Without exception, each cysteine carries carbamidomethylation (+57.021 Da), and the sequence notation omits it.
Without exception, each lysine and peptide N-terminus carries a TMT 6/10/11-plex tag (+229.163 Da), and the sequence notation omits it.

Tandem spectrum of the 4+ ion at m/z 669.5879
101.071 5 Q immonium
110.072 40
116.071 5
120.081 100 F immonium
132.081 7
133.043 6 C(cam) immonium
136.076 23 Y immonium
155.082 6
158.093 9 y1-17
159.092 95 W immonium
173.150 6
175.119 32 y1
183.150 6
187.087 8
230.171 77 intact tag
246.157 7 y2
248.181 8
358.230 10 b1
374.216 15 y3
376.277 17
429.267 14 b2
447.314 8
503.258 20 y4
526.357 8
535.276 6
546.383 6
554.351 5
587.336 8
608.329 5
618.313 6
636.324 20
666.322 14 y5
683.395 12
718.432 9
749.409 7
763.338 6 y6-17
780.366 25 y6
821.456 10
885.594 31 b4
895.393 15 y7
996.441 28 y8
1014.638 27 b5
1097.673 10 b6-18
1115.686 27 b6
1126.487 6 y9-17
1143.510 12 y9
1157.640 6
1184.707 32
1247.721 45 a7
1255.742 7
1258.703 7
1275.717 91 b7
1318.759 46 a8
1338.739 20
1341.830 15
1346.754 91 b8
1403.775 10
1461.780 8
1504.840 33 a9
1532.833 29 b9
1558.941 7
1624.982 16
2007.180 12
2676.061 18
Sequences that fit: {"QAVKETCAWFTDNYEQAR": "99%"}
Modified residues: only the fixed ones
Calculated mass: 2674.3215 Da
Share of listed intensity explained: 72%
Bonds covered: 16 of 17
Protein: GDP-L-fucose synthase (GFUS, Q13630)
Precursor neutral mass: 2674.322 Da

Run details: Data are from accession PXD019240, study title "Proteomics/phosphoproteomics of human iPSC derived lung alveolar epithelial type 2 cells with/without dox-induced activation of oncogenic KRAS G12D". Taxon: Homo sapiens. Conditions of this sample: strain: iPSC line with NKX2-1 GFP and SFTPC tdTomato reporters; material: iPSC-derived alveolar epithelial type 2 cells; genotype: doxycycline-inducible KRAS G12D in AAVS1; extract: whole proteome; tmt mix: doxycycline vs vehicle. Proteolysis was carried out with trypsin. The measurements were made on Q Exactive HF-X. Note that fragments of known charge are reported as if singly charged.